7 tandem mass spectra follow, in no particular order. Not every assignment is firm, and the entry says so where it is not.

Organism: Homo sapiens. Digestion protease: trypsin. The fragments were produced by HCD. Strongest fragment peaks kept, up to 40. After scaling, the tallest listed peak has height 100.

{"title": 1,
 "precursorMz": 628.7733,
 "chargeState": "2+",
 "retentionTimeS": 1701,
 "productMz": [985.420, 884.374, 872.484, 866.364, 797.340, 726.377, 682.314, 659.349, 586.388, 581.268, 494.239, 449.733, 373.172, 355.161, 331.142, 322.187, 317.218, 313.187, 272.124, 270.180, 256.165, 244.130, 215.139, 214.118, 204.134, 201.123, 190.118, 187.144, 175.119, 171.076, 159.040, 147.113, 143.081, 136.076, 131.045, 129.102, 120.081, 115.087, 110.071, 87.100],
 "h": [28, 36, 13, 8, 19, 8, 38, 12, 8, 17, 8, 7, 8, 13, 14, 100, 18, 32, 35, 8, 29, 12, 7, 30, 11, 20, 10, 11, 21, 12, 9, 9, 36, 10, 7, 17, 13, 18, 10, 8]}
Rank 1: (+43.01)-DITSDTSGDFR
Confidence: 99%
Alternatives: none close
Chemical formula: C50H77N15O23
Order not shown by the fragments: G8-D9
Labelled peaks: 175.119 is y1 | 322.187 is y2 | 494.239 is y4 | 581.268 is y5 | 682.314 is y6 | 797.340 is y7 | 884.374 is y8 | 985.420 is y9 | 159.040 is b1 | 272.124 is b2 | 373.172 is b3 | 866.364 is y8-18 | 355.161 is b3-18 | 131.045 is a1 | 244.130 is a2 | 187.144 is internal IT-28 | 215.139 is internal IT | 120.081 is imm. F

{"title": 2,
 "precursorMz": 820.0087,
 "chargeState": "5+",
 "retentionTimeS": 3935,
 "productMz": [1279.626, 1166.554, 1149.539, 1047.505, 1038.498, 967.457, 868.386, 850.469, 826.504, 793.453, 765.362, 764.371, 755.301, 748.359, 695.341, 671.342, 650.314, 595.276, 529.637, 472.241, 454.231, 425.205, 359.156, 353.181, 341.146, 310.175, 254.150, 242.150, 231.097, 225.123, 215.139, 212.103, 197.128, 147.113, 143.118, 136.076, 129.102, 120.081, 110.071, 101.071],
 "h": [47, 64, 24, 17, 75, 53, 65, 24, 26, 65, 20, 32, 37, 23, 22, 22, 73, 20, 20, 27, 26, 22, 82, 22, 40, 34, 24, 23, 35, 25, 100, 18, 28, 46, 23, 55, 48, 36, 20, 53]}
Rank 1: (+43.01)-HGGLTLRLGLHQQGSEPSYLDRTEQLQAVLC(+57.02)STMEK
Confidence: 60%
Alternatives: none close
Labelled peaks: 147.113 is y1 | 595.276 is y5 | 755.301 is y6 | 868.386 is y7 | 967.457 is y8 | 1038.498 is y9 | 1166.554 is y10 | 1279.626 is y11 | 129.102 is y1-18 | 1149.539 is y10-17 | 695.341 is y12-18(2+) | 341.146 is internal TEQ-18 | 359.156 is internal TEQ | 472.241 is internal TEQL | 101.071 is imm. Q | 110.071 is imm. H | 136.076 is imm. Y

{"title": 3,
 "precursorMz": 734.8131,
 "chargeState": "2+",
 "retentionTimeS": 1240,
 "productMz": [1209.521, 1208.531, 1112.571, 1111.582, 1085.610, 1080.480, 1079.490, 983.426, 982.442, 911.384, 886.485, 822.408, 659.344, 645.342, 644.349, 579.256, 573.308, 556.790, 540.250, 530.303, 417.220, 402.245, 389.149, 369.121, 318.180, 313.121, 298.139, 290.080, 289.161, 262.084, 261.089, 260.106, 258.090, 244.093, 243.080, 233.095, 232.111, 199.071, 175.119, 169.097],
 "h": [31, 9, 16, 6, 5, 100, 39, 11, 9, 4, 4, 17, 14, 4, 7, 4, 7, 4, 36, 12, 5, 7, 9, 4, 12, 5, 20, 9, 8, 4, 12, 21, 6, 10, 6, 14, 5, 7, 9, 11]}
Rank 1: VC(+57.02)EPC(+57.02)YEQLNR as its M+1 isotope
Confidence: 90%
Alternatives: none close
Chemical formula: C60H94N18O21S2
Order not shown by the fragments: V1-C2
Labelled peaks: 175.119 is y1 | 289.161 is y2 | 402.245 is y3 | 530.303 is y4 | 659.344 is y5 | 822.408 is y6 | 982.442 is y7 | 1079.490 is y8 | 540.250 is y8(2+) | 1208.531 is y9 | 260.106 is b2 | 389.149 is b3 | 232.111 is a2

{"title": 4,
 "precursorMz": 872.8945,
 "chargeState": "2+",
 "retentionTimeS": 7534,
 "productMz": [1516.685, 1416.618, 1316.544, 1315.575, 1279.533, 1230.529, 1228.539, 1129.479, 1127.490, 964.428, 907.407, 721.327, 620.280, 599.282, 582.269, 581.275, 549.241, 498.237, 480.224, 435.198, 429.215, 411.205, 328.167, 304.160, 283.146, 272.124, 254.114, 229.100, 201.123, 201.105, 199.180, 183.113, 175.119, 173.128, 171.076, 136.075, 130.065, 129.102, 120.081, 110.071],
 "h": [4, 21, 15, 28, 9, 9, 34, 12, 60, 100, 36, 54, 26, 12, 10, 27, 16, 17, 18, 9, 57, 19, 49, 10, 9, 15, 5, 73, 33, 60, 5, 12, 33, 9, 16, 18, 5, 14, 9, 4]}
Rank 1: (+42.01)-TSAKSTYGWTANMER
Confidence: 90%
Alternatives: none close
Chemical formula: C74H113N21O26S
Order not shown by the fragments: T1-K4
Labelled peaks: 175.119 is y1 | 304.160 is y2 | 435.198 is y3 | 549.241 is y4 | 620.280 is y5 | 721.327 is y6 | 907.407 is y7 | 964.428 is y8 | 1127.490 is y9 | 1228.539 is y10 | 1315.575 is y11 | 136.075 is imm. Y

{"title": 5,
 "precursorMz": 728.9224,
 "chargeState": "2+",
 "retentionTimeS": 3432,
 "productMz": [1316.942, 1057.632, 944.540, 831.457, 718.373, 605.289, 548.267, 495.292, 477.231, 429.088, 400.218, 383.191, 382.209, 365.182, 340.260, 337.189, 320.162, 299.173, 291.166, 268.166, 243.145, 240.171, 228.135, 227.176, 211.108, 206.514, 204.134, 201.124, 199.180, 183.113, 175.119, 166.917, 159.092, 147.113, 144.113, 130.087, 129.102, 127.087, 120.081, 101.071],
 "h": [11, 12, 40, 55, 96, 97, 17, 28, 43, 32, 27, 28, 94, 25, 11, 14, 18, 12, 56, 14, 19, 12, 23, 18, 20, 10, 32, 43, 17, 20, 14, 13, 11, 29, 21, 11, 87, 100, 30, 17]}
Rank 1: (+43.01)-EVKLLLLGAGESGK
Confidence: 75%
Alternatives: EVK(+43.01)LLLLGAGESGK (confidence 20%)
Too few site-determining ions to place the modification firmly.
Labelled peaks, assuming the first: 147.113 is y1 | 204.134 is y2 | 291.166 is y3 | 477.231 is y5 | 548.267 is y6 | 605.289 is y7 | 718.373 is y8 | 831.457 is y9 | 944.540 is y10 | 1057.632 is y11 | 400.218 is b3 | 129.102 is y1-18 | 130.087 is y1-17 | 382.209 is b3-18 | 383.191 is b3-17 | 495.292 is b4-18 | 199.180 is internal LL-28 | 227.176 is internal LL | 299.173 is internal LGAG | 340.260 is internal LLL

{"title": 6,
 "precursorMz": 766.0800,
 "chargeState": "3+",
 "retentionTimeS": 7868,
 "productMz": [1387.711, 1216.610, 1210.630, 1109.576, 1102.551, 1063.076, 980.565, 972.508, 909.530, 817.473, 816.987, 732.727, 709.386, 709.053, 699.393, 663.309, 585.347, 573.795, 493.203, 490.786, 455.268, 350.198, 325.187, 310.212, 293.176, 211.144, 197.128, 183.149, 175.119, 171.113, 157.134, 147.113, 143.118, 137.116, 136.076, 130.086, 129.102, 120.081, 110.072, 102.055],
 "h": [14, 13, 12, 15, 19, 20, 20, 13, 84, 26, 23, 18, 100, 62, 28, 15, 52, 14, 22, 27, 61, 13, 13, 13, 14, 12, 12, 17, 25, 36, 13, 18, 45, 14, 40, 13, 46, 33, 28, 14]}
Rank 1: VAPEEHPVLLTEAPLNPKANR as its M+1 isotope
Confidence: 90%
Alternatives: none close
Chemical formula: C102H167N29O31
Order not shown by the fragments: P3-H6, P7-L9, L10-E12, P14-L15, P17-N20
Labelled peaks: 175.119 is y1 | 585.347 is y5 | 293.176 is y5(2+) | 699.393 is y6 | 350.198 is y6(2+) | 909.530 is y8 | 455.268 is y8(2+) | 980.565 is y9 | 490.786 is y9(2+) | 816.987 is y15(2+) | 1063.076 is y19(2+) | 709.053 is y19(3+) | 732.727 is y20(3+) | 171.113 is b2 | 663.309 is b6 | 972.508 is b9 | 143.118 is a2 | 183.149 is internal PL-28 | 197.128 is internal PV | 211.144 is internal PL | 310.212 is internal PVL | 325.187 is internal PLN | 493.203 is internal PEEH | 102.055 is imm. E | 110.072 is imm. H | 709.386 is y19(3+) isotope

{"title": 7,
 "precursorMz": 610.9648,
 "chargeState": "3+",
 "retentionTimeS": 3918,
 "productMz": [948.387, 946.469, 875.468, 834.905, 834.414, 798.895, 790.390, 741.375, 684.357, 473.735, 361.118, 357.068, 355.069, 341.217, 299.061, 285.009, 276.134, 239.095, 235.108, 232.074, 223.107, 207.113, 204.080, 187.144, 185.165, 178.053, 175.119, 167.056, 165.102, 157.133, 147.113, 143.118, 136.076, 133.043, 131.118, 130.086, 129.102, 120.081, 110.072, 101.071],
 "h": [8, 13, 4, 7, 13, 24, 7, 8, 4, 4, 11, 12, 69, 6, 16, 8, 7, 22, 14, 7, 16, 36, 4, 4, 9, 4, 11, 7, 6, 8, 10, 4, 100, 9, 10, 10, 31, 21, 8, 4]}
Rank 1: YAN(+0.98)NSNYKNDVMIRK
Confidence: 80%
Alternatives: YANN(+0.98)SNYKNDVMIRK (confidence 10%)
Too few site-determining ions to place the modification firmly.
Labelled peaks, assuming the first: 147.113 is y1 | 875.468 is y7 | 684.357 is y11(2+) | 741.375 is y12(2+) | 798.895 is y13(2+) | 834.414 is y14(2+) | 235.108 is b2 | 129.102 is y1-18 | 130.086 is y1-17 | 790.390 is y13-17(2+) | 207.113 is a2 | 136.076 is imm. Y